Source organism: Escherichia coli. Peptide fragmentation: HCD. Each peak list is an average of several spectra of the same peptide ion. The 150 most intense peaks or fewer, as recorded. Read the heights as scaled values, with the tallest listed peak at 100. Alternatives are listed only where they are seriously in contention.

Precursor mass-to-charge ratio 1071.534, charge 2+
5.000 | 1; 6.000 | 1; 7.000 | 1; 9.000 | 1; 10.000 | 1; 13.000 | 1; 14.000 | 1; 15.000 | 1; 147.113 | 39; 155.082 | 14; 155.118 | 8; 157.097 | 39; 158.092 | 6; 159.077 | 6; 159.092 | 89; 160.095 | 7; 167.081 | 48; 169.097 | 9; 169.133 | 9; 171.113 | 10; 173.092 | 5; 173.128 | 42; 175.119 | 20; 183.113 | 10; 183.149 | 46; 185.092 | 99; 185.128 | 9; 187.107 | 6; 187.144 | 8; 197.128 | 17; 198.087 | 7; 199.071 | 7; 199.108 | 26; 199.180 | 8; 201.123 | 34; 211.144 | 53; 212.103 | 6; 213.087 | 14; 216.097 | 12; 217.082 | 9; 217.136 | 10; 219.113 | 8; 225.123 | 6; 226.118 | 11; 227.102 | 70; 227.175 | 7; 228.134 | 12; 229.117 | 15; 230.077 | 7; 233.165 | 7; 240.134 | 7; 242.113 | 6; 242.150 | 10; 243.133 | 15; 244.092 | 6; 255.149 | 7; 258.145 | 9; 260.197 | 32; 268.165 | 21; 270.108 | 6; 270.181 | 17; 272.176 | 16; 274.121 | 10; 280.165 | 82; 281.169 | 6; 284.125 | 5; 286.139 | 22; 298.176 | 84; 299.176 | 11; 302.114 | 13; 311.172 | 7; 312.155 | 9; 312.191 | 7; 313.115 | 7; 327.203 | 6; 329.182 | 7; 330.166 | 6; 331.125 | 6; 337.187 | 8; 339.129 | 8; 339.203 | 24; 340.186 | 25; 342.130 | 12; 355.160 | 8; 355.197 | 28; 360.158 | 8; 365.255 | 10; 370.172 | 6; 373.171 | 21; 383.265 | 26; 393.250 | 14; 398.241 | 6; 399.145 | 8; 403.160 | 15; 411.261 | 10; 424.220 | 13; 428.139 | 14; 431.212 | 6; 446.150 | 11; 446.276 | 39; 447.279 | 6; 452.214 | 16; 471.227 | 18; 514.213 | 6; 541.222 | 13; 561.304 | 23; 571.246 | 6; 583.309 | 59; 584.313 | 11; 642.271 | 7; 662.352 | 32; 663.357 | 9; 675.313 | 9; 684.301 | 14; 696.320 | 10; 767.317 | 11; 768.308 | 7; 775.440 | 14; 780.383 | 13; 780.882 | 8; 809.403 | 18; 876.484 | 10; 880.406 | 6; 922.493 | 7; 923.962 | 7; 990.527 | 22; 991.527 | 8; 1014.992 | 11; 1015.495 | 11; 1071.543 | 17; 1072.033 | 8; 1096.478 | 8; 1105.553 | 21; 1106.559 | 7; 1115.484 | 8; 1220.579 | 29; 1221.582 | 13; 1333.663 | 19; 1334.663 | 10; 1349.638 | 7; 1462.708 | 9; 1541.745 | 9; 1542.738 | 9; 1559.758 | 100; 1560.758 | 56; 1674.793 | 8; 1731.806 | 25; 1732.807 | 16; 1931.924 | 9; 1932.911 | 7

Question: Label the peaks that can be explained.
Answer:
ion	m/z
y1	147.113
y2	260.197
y3	446.276
y4	561.304
y5	662.352
y6	775.440
y7	876.484
y8	990.527
y9	1105.553
y10	1220.579
y11	1333.663
y12	1462.708
y13	1559.758
y13^2+	780.383
y14	1674.793
y15	1731.806
y17	1931.924
y18^2+	1014.992
b2	211.144
b3	298.176
b4	411.261
b6	583.309
b8	809.403
b9	922.493
y13-H2O	1541.745
b3-H2O	280.165
b4-H2O	393.250
a2	183.149
a3	270.181
a4	383.265
prec^2+	1071.543
int(PS-CO)	157.097
int(PS-H2O)	167.081
int(IG)	171.113
int(SI-CO)	173.128
int(SI-H2O)	183.113
int(PS)	185.092
int(NT-H2O)	198.087
int(TD-H2O)	199.071
int(PE-CO)	199.108
int(SI)	201.123
int(DP)	213.087
int(NT)	216.097
int(TD)	217.082
int(EI-H2O)	225.123
int(PE)	227.102
int(ID)	229.117
int(DN)	230.077
int(SIG-H2O)	240.134
int(EI)	243.133
int(SIG)	258.145
int(GDP)	270.108
int(DW-CO)	274.121
int(IGD)	286.139
int(DW)	302.114
int(NTL-H2O)	311.172
int(LTD-H2O)	312.155
int(DNT-H2O)	313.115
int(NTL)	329.182
int(LTD)	330.166
int(DNT)	331.125
int(PEI)	340.186
int(DPE)	342.130
int(PSIG)	355.197
int(SIGD)	373.171
int(GDPE)	399.145
int(TDW)	403.160
int(TLTD)	431.212
int(DDNT)	446.150
immonium W	159.092
immonium W 13C	160.095
b3-H2O 13C	281.169
b3 13C	299.176
y3 13C	447.279
b6 13C	584.313
y5 13C	663.357
y13^2+ 13C	780.882
y8 13C	991.527
y18^2+ 13C	1015.495
prec^2+ 13C	1072.033
y9 13C	1106.559
y10 13C	1221.582
y11 13C	1334.663
y13-H2O 13C	1542.738
y13 13C	1560.758
y15 13C	1732.807
y17 13C	1932.911

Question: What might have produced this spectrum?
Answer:
1. IPSIGDPEIDDNTLTDWLK (prob. 0.99)

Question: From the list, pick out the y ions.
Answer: y1, y2, y3, y4, y5, y6, y7, y8, y9, y10, y11, y12, y13, y14, y15, y17 and y18.

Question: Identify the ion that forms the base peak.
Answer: The signal at m/z 1559.758 is annotated y13: the last 13 residues (PEIDDNTLTDWLK), charge 1+.

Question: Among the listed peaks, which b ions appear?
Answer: b2, b3, b4, b6, b8 and b9.

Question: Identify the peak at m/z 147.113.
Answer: The signal at m/z 147.113 corresponds to y1, namely the last residue (K), charge 1+.